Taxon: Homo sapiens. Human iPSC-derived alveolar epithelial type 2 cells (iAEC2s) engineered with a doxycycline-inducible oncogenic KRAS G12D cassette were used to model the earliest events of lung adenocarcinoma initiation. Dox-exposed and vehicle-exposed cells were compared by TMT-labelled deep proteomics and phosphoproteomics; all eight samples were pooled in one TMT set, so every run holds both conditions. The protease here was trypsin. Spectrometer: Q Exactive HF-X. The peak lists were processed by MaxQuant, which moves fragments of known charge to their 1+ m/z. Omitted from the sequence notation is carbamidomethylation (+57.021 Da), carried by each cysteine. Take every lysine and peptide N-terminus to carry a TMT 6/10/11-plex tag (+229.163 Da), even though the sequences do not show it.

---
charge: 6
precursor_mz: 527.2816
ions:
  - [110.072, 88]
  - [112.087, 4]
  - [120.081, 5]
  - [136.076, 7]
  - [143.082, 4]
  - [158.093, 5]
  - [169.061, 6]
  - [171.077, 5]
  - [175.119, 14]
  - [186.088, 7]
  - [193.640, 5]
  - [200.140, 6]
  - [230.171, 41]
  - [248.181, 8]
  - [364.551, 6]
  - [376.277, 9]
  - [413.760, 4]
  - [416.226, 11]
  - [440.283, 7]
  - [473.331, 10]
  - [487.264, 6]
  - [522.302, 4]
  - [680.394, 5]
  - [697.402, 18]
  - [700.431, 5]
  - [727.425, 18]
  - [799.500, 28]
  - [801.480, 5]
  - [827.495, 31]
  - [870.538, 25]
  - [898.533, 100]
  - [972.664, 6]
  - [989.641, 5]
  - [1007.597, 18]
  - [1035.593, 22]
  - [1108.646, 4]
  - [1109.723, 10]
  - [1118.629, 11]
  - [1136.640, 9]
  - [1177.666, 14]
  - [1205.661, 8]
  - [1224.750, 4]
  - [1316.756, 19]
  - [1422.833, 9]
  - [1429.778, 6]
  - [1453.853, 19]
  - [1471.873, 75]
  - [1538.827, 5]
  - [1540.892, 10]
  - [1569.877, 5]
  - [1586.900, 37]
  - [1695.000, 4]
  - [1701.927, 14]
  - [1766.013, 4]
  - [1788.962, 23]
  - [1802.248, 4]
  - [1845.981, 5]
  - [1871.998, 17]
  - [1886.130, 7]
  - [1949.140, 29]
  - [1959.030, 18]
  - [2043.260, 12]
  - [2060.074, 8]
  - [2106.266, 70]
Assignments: Imm-H at 110.072, Imm-R-NH3 at 112.087, Imm-F at 120.081, y1-NH3 at 158.093, y1 at 175.119, b1 2+ at 193.640, intact tag at 230.171, y4 at 416.226, b2-NH3 at 440.283, y5 at 487.264, y7 at 697.402, a6 at 799.500, b6 at 827.495, a7 at 870.538, b7 at 898.533, a8 at 1007.597, b8 at 1035.593, a9 at 1108.646, b9-H2O at 1118.629, b9 at 1136.640, b10-H2O at 1205.661, y12-H2O at 1453.853, y12 at 1471.873, y13-NH3 at 1569.877, y13 at 1586.900, y14 at 1701.927, y15 at 1788.962, y16-CH4SO at 1871.998, y17-CH4SO at 1959.030, y18-CH4SO at 2060.074
ID: RAPSSVAHTSM[Oxidation]SDN[Deamidated]GGFKRPLAPSGR (firm, 98%)
Mass error: +0.1 ppm
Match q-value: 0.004
From protein: U5 small nuclear ribonucleoprotein TSSC4 (TSSC4, Q9Y5U2)
Location: 106-131
Taxon: Homo sapiens
Precursor neutral mass: 3157.646 Da
Residues the ladder does not order: A2-V6, S10-M11, G15-R19, P20-L21, P23-G25